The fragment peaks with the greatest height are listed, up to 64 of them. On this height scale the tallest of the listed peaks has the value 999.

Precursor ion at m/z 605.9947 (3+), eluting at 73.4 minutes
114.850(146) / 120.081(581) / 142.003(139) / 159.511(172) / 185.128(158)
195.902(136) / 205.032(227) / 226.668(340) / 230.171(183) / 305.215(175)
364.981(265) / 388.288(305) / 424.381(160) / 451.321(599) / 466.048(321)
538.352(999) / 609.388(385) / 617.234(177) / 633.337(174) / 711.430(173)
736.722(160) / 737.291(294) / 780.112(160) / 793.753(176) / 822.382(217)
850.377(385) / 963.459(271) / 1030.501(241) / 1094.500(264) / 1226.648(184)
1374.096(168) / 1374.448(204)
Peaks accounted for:
451.321  y1 +K(+304.21)
538.352  y2 +S
609.388  y3 +A
737.291  b5
850.377  b6 +I
963.459  b7 +L
1094.500  b8 +M
1030.501  b8-CH4SO
822.382  a6
185.128  int. IA
120.081  imm. F
305.215  tag ion
Possible identities:
1. (+42.01)-M(+15.99)DFREILMIASK(+304.21), probability 0.99
Modified residues: acetylation on the N-terminus, oxidation on M1 and a TMTpro tag on K12 | Molecular formula: C74[13C]7H135N17[15N]2O23S2 | Monoisotopic mass: 1814.9595 Da | Mass error: +1.5 ppm | Source protein: Protein SPT2 homolog (SPTY2D1, Q68D10) | Residues: 1-12 | Species: Homo sapiens | Measured neutral mass: 1814.962 Da | Order not fixed by the main ion series: M1-E5

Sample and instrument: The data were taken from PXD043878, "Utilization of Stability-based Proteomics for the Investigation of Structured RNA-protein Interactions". Sample from Homo sapiens. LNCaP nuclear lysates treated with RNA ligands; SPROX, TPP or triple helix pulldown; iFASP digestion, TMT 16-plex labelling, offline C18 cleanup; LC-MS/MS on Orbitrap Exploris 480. Sample conditions: strain: LNCaP; material: nuclear lysate. Proteins were proteolysed with trypsin. Instrument: Orbitrap Exploris 480; fragmentation: HCD.